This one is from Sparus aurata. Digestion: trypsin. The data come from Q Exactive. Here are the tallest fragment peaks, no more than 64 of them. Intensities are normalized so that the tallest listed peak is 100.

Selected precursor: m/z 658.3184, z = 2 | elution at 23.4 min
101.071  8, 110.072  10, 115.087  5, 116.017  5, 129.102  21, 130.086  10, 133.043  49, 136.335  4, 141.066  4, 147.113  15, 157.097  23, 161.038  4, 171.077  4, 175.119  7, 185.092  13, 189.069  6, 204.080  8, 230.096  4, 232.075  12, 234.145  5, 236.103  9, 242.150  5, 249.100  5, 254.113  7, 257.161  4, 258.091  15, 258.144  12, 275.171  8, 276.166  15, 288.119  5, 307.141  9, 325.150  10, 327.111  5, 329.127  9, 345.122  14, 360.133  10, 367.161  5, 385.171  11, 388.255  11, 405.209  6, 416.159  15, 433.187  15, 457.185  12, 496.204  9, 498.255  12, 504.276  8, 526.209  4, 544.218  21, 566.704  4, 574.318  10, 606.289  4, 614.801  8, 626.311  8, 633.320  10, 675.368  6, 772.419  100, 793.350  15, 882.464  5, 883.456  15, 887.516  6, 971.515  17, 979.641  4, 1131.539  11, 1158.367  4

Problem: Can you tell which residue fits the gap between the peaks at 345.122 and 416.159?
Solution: The residue mass of alanine (A) is 71.037, which matches the gap of 71.037.

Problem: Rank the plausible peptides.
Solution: SPC(+57.02)AQPTGELQK (confident)

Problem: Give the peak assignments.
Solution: y1 147.113; y2 275.171; y3 388.255; y5 574.318; y6 675.368; y7 772.419; y9 971.515; y10 1131.539; y11^2 614.801; b2 185.092; b3 345.122; b4 416.159; b5 544.218; y1-18 129.102; y1-17 130.086; y2-18 257.161; y2-17 258.144; y8-18 882.464; y8-17 883.456; y11-17^2 606.289; b3-18 327.111; b5-18 526.209; a2 157.097; int(C(+57.02)A-28) 204.080; int(PC(+57.02)-28) 230.096; int(C(+57.02)A) 232.075; int(LQ) 242.150; int(PC(+57.02)) 258.091; int(TGE) 288.119; int(PC(+57.02)A) 329.127; int(C(+57.02)AQ) 360.133; int(PTGE) 385.171; int(PC(+57.02)AQ) 457.185; int(PTGEL) 498.255; int(PTGELQ) 626.311; Imm-Q 101.071; Imm-C(cam) 133.043

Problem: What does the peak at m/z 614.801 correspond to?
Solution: The ion observed at m/z 614.801 is y11^2. It represents the last 11 residues (PCAQPTGELQK), charge 2+.